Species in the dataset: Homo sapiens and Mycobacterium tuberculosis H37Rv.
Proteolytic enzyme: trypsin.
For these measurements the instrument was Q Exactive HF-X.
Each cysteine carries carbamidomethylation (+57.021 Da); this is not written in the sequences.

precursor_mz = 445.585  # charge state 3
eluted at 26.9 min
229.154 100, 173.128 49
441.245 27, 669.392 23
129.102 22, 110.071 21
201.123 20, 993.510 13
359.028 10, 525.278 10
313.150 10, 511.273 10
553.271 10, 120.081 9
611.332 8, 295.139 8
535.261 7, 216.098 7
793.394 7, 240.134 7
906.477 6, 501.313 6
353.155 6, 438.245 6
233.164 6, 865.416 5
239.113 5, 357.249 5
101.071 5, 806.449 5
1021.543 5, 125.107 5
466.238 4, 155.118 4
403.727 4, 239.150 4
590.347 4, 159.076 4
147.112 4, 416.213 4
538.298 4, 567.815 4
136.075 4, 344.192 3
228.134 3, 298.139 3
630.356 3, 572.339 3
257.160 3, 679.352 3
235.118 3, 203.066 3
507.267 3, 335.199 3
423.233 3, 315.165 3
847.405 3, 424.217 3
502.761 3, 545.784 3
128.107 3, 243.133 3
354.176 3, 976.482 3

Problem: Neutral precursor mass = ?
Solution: 1333.733 Da [(m/z − 1.00728) × 3].

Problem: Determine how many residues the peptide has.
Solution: Number of residues: 12.

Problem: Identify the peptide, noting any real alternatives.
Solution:
- LSINTHPSQKPL (prob. 99%)

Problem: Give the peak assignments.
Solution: y2 = 229.15, a2 = 173.13, int(PSQK) = 441.25, y6 = 669.39, imm. H = 110.07, b2 = 201.12, int(PSQ) = 313.15, y9 2+ = 511.27, y11 2+ = 611.33, int(PSQ-H2O) = 295.14, int(NT) = 216.10, int(NTH) = 353.16, int(TH) = 239.11, y3 = 357.25, imm. Q = 101.07, y7 = 806.45, y9 = 1021.54, int(INTH) = 466.24, y7 2+ = 403.73, int(SINT) = 416.21, int(PSQKP) = 538.30, y10 2+ = 567.82, int(SQK) = 344.19, int(IN) = 228.13, y5 = 572.34, int(QK) = 257.16, int(HP) = 235.12, y6 2+ = 335.20, int(SIN) = 315.17, y9-NH3 2+ = 502.76